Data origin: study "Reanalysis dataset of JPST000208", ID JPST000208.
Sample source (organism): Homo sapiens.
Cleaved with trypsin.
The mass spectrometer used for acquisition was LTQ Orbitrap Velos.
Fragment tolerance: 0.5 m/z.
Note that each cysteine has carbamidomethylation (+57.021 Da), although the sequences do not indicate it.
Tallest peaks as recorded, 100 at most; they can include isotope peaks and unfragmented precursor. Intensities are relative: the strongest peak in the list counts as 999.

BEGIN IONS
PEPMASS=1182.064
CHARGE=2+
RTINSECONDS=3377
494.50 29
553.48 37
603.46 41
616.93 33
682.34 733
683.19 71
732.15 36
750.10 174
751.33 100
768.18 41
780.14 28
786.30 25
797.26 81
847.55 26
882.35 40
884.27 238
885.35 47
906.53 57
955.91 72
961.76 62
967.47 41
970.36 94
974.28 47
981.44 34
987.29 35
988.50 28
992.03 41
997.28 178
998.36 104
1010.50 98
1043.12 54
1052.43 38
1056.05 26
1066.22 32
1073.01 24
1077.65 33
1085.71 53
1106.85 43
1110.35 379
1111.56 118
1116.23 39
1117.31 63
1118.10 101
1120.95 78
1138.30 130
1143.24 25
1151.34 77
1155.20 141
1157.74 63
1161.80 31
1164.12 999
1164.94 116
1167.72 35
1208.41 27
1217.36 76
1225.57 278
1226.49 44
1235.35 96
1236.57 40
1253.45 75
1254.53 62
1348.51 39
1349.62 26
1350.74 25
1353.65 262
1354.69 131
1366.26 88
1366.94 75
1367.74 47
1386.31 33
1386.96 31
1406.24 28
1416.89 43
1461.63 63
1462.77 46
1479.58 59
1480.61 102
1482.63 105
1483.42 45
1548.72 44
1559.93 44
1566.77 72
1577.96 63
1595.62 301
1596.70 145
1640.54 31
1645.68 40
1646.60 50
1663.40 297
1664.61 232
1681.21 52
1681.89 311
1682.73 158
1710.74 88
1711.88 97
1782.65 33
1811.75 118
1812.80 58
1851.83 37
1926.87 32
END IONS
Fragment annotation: 682.34 [y6] | 797.26 [y7 +D] | 884.27 [y8 +S] | 997.28 [y9 +I] | 1110.35 [y10 +I] | 1225.57 [y11 +D] | 1353.65 [y12 +K] | 1482.63 [y13 +E] | 1595.62 [y14 +L] | 1710.74 [y15 +D] | 1811.75 [y16 +T] | 906.53 [y16++] | 970.36 [y17++ +K] | 768.18 [b6] | 1010.50 [b8 +LE] | 1138.30 [b9 +K] | 1253.45 [b10 +D] | 1479.58 [b12 +II] | 1566.77 [b13 +S] | 1681.89 [b14 +D] | 1782.65 [b15 +T] | 1926.87 [b17 +SG] | 780.14 [y7-NH3] | 1208.41 [y11-NH3] | 750.10 [b6-H2O] | 1235.35 [b10-H2O] | 1348.51 [b11-H2O] | 1461.63 [b12-H2O] | 1548.72 [b13-H2O] | 1851.83 [b16-H2O] | 683.19 [y6 isotope] | 885.35 [y8 isotope] | 998.36 [y9 isotope] | 1226.49 [y11 isotope] | 1254.53 [b10 isotope] | 1354.69 [y12 isotope] | 1462.77 [b12-H2O isotope] | 1596.70 [y14 isotope] | 1682.73 [b14 isotope] | 1711.88 [y15 isotope] | 1812.80 [y16 isotope]
Peptide candidates:
  EMYKTDLEKDIISDTSGDFR (confident)
PTMs: none
Theoretical neutral mass: 2362.0999 Da
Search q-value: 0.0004
Residues whose order the peaks leave open: E1-Y3, S16-G17, D18-R20